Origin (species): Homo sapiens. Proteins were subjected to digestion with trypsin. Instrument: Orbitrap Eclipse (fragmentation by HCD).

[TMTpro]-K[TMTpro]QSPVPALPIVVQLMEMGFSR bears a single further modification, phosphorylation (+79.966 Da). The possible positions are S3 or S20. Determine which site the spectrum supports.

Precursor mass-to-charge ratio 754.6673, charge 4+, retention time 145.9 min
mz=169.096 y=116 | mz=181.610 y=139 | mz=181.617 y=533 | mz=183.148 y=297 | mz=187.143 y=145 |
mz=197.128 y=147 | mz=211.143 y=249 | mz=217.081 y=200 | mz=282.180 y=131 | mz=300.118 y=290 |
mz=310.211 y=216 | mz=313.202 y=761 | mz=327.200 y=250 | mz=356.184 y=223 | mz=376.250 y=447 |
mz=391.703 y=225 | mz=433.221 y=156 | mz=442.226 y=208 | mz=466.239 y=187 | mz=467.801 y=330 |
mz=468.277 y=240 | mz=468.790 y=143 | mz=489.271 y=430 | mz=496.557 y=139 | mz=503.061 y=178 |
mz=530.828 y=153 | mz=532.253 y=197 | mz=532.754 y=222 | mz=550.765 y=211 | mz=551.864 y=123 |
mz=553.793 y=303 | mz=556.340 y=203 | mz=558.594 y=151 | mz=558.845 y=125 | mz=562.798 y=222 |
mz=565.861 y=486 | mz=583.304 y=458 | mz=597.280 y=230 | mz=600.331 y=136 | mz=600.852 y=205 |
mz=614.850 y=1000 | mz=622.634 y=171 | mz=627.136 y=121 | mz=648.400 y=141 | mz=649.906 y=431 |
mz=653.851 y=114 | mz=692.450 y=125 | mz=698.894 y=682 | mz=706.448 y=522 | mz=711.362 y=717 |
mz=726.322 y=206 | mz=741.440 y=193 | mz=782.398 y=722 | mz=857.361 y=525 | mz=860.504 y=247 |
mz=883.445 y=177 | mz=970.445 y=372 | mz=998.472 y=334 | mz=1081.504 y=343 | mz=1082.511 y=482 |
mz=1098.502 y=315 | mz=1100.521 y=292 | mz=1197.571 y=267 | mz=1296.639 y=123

b5²⁺ at 614.850, b7²⁺ at 698.894 and y7 at 857.361 can be explained by S3 but not by S20. The site of modification is S3; the peptide is [TMTpro]-K[TMTpro]QS[Phospho]PVPALPIVVQLMEMGFSR.

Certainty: 99%
Peak assignments:
282.180  int. PAL
310.211  int. PIV
327.200  int. VVQ
466.239  y4
467.801  b3-H3PO4²⁺
565.861  b5-H3PO4²⁺
597.280  y5
614.850  b5²⁺
649.906  b7-H3PO4²⁺
698.894  b7²⁺
706.448  b8-H3PO4²⁺
726.322  y6
857.361  y7
860.504  b10²⁺
970.445  y8
1098.502  y9
1197.571  y10
1296.639  y11